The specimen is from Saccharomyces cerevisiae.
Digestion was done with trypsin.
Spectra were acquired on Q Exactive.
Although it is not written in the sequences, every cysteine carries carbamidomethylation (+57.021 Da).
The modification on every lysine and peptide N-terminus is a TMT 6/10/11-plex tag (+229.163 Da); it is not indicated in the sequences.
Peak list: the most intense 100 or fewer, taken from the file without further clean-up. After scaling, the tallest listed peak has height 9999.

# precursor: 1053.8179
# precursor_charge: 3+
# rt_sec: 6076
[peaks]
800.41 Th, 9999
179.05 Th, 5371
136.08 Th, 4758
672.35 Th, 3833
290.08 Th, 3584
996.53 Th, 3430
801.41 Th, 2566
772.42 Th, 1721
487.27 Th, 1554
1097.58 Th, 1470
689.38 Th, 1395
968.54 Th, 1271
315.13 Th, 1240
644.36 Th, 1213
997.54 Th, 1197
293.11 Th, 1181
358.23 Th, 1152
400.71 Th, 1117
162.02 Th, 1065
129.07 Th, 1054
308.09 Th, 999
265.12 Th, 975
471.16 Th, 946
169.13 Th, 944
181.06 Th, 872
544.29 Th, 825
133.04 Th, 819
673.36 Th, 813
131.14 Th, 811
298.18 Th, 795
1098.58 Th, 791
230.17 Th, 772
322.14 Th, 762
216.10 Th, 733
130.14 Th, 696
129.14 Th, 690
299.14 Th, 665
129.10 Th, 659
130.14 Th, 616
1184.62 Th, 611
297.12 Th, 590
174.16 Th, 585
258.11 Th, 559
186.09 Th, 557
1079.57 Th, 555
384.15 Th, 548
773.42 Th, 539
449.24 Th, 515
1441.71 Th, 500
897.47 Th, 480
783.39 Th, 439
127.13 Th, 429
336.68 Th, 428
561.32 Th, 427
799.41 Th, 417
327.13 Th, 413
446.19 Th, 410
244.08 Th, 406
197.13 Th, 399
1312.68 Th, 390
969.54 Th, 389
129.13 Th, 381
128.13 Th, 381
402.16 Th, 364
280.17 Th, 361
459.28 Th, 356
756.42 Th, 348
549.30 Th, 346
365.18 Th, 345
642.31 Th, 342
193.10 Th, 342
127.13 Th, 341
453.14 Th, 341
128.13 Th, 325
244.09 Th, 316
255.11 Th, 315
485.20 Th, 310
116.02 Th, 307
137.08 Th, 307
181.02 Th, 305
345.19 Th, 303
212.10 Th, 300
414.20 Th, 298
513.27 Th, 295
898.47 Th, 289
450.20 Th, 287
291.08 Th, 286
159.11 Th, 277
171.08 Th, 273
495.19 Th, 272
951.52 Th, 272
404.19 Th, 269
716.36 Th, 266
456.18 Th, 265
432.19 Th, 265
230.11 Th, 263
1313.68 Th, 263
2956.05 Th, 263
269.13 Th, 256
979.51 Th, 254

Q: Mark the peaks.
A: 127.13 = reporter ion | 127.13 = reporter ion | 128.13 = reporter ion | 128.13 = reporter ion | 129.07 = int. GA | 129.13 = reporter ion | 129.14 = reporter ion | 130.14 = reporter ion | 130.14 = reporter ion | 131.14 = reporter ion | 133.04 = imm C(cam) | 136.08 = imm Y | 137.08 = imm Y M+1 | 169.13 = int. PV-28 | 179.05 = y1 | 186.09 = int. GQ | 197.13 = int. PV | 212.10 = int. GAT-18 | 216.10 = int. SQ | 230.11 = int. GAT | 230.17 = intact tag | 244.09 = int. DQ | 258.11 = int. QE | 265.12 = int. YE-28 | 280.17 = int. PVT-18 | 290.08 = y2-18 | 291.08 = y2-18 M+1 | 293.11 = int. YE | 297.12 = int. EGQ-18 | 298.18 = int. PVT | 299.14 = int. YY-28 | 308.09 = y2 | 315.13 = int. EGQ | 322.14 = int. TGY | 327.13 = int. YY | 358.23 = b1 | 384.15 = int. GYY | 402.16 = int. SQEG | 414.20 = int. VADQ | 446.19 = int. TSQE | 453.14 = y3-18 | 456.18 = int. YYE | 459.28 = a2 | 471.16 = y3 | 485.20 = int. TGYY | 487.27 = b2 | 513.27 = int. PVTSQ | 544.29 = b3 | 642.31 = int. PVTSQE | 644.36 = a4 | 672.35 = b4 | 673.36 = b4 M+1 | 772.42 = a5 | 773.42 = a5 M+1 | 783.39 = b5-17 | 800.41 = b5 | 801.41 = b5 M+1 | 897.47 = b6 | 898.47 = b6 M+1 | 968.54 = a7 | 969.54 = a7 M+1 | 979.51 = b7-17 | 996.53 = b7 | 997.54 = b7 M+1 | 1079.57 = b8-18 | 1097.58 = b8 | 1098.58 = b8 M+1 | 1184.62 = b9 | 1312.68 = b10 | 1313.68 = b10 M+1 | 1441.71 = b11

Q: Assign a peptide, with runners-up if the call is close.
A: QEGQQPVTSQEGQSVADQIGATGYYEC, 0.99